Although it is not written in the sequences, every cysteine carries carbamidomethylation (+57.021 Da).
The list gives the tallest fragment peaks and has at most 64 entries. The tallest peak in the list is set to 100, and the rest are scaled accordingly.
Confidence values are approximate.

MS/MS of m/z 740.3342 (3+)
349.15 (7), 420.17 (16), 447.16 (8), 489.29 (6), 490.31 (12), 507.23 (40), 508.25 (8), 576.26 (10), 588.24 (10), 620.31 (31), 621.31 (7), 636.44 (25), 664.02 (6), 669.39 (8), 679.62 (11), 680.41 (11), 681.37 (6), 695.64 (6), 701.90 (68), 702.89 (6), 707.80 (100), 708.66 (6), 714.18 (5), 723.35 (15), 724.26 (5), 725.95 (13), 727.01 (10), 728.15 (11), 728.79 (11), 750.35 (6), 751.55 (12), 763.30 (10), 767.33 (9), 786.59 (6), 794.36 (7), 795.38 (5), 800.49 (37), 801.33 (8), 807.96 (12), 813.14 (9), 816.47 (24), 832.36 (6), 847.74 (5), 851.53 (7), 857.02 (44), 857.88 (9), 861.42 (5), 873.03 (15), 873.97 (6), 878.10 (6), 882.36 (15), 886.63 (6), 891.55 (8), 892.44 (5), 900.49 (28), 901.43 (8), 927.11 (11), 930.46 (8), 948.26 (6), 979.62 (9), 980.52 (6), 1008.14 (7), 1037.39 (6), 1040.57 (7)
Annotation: y3 +DSK 349.15; y4 +A 420.17; y5 +S 507.23; y6 +L 620.31; y7 +F 767.33; y8 +D 882.36; y11 2+ +PYE 636.44; y15 2+ 816.47; y16 2+ +L 873.03; b5 588.24; b8 +GSE 861.42; b12 2+ 669.39; b14 2+ +DF 800.49; b15 2+ +L 857.02; b16 2+ +S 900.49; y5-H2O 489.29; y7-NH3 750.35; b5-H3PO4 490.31; b8-H3PO4 763.30; b9-H2O 930.46; b14-H3PO4 2+ 751.55; b16-H3PO4 2+ 851.53; b16-H2O 2+ 891.55; b17-H2O 2+ 927.11; a4 447.16; b15-H3PO4 2+ or y15-NH3 2+ 807.96; prec-H3PO4 3+ 707.80; y5 iso1 508.25; y6 iso1 621.31
Peptide candidates:
  S(+79.97)PPLLGSESPYEDFLSADSK: 0.98
Mods: phosphorylation on S1; Elemental formula: C95H144N21O38P; Monoisotopic mass: 2217.9719 Da; Precursor mass error: +4.0 ppm; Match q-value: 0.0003; Source protein: Microtubule-associated protein 1B (Map1b, P14873); Organism: Mus musculus; Observed mass: 2217.981 Da

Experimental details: Sample organism: Mus musculus. The sample: material: hippocampus; time: 9 months of age; extract: TiO2-enriched phosphopeptides. Enzymatic digestion was performed using trypsin. The fragmentation method was CID, and the measurements were made on LTQ Orbitrap Elite. The fragment scans are low resolution (about ±0.5 m/z).